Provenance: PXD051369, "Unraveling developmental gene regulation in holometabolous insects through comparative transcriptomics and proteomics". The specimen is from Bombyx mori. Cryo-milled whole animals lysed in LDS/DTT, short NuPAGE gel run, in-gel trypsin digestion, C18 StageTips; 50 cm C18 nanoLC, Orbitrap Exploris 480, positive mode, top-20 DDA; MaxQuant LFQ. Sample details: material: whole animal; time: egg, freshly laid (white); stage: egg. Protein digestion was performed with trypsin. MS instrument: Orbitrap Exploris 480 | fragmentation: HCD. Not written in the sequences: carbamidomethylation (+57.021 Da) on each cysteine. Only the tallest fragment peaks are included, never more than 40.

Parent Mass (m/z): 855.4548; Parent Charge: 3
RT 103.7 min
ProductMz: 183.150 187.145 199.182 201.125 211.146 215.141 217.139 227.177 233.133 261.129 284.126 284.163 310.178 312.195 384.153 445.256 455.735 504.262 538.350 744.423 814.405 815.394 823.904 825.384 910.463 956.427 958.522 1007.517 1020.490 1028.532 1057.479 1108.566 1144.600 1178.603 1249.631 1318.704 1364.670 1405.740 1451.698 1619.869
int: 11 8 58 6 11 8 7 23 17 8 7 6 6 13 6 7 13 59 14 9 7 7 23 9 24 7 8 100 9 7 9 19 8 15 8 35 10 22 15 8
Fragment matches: y4 = 538.350 | y7 +PCD = 910.463 | y7^2 = 455.735 | y8 +P = 1007.517 | y8^2 = 504.262 | y9 +T = 1108.566 | y11 +PL = 1318.704 | y12 +S = 1405.740 | y14 +TI = 1619.869 | b2 +II = 227.177 | y17-18^2 = 958.522 | b8-18 = 814.405 | b10-18 = 1028.532 | a2 = 199.182 | internal PL-28 = 183.150 | internal IT-28 = 187.145 | internal IS = 201.125 | internal PL = 211.146 | internal IT = 215.141 | internal PLT = 312.195
Match: IISSTENSITISPLTPPCDLHLR
Reliability: high
Other contenders: none
Mods: only the fixed ones | Molecular formula: C111H186N30O37S | Calculated mass: 2563.3316 Da | Mass error: +4.3 ppm | Intensity explained: 71%